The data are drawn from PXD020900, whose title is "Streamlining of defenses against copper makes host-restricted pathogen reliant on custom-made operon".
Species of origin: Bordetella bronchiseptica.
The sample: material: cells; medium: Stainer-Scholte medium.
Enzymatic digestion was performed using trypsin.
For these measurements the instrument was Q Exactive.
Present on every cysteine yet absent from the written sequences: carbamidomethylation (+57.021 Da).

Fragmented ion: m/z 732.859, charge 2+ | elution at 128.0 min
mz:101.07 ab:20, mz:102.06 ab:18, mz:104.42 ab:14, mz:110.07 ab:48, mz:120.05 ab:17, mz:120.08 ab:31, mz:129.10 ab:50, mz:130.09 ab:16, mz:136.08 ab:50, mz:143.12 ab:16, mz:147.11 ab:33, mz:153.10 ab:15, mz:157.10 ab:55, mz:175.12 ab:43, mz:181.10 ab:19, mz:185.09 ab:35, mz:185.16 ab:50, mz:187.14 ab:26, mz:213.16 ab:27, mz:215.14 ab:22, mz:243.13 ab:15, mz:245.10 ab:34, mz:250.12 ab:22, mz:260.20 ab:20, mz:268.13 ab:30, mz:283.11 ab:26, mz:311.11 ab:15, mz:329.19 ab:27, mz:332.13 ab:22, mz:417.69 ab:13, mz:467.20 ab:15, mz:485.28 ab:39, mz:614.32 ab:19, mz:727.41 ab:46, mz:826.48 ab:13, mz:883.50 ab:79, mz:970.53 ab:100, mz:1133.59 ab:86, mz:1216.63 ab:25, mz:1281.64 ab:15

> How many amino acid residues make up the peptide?
Its length is 14 residues.

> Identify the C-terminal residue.
Arginine (R)

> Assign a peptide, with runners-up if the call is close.
1. SPM(ox)YSGVIEGVGPR (99%)

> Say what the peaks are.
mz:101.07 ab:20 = unknown, mz:102.06 ab:18 = imm(E), mz:104.42 ab:14 = unknown, mz:110.07 ab:48 = unknown, mz:120.05 ab:17 = unknown, mz:120.08 ab:31 = unknown, mz:129.10 ab:50 = unknown, mz:130.09 ab:16 = unknown, mz:136.08 ab:50 = imm(Y), mz:143.12 ab:16 = unknown, mz:147.11 ab:33 = unknown, mz:153.10 ab:15 = unknown, mz:157.10 ab:55 = a2, mz:175.12 ab:43 = y1, mz:181.10 ab:19 = unknown, mz:185.09 ab:35 = b2, mz:185.16 ab:50 = internal VI-CO, mz:187.14 ab:26 = unknown, mz:213.16 ab:27 = internal VI, mz:215.14 ab:22 = internal IE-CO, mz:243.13 ab:15 = internal IE, mz:245.10 ab:34 = internal PM(ox), mz:250.12 ab:22 = unknown, mz:260.20 ab:20 = unknown, mz:268.13 ab:30 = b3-CH4SO, mz:283.11 ab:26 = internal M(ox)Y-CO, mz:311.11 ab:15 = internal M(ox)Y, mz:329.19 ab:27 = y3, mz:332.13 ab:22 = b3, mz:417.69 ab:13 = unknown, mz:467.20 ab:15 = unknown, mz:485.28 ab:39 = y5, mz:614.32 ab:19 = y6, mz:727.41 ab:46 = y7, mz:826.48 ab:13 = y8, mz:883.50 ab:79 = y9, mz:970.53 ab:100 = y10, mz:1133.59 ab:86 = y11, mz:1216.63 ab:25 = y12-CH4SO, mz:1281.64 ab:15 = unknown

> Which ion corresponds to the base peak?
That's y10 at m/z 970.53, in other words the last 10 residues (SGVIEGVGPR), charge 1+.